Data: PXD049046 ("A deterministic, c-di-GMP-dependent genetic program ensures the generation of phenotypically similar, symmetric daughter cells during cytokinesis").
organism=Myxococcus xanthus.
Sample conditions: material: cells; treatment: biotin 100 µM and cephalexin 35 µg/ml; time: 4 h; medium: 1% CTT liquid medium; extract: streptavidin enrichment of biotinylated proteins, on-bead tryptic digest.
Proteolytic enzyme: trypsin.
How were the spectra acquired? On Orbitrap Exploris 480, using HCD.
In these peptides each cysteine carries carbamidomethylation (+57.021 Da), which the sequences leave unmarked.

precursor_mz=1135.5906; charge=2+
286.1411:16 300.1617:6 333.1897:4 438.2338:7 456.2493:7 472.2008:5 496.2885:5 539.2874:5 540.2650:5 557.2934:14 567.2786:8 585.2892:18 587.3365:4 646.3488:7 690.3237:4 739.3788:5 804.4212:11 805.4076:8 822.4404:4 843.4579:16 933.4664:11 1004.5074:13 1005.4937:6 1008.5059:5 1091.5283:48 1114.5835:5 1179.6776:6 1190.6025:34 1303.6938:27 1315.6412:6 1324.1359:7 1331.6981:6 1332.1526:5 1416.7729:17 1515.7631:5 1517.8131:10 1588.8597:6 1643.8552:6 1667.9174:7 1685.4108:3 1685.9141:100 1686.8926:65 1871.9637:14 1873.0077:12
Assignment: EGVLGEPATLLVSAESAAELASR
Match confidence: 90%
PTMs: none
Molecular formula: C97H164N26O36
Calculated mass: 2269.1802 Da
Error: -5.9 ppm
Backbone bonds with an ion: 15 of 22
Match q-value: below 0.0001
Neutral mass: 2269.167 Da
Residues whose order the peaks leave open: E1-V3, S16-A17, A18-L20, A21-R23
Annotated peaks: 286.1411 (b3), 333.1897 (y3), 438.2338 (b5-H2O), 456.2493 (b5), 557.2934 (a6), 567.2786 (b6-H2O), 585.2892 (b6), 646.3488 (y6), 804.4212 (y8), 843.4579 (y17 2+), 933.4664 (y9), 1004.5074 (y10), 1091.5283 (y11), 1179.6776 (b12), 1190.6025 (y12), 1303.6938 (y13), 1416.7729 (y14), 1517.8131 (y15), 1588.8597 (y16), 1667.9174 (y17-H2O), 1685.9141 (y17), 1871.9637 (y19)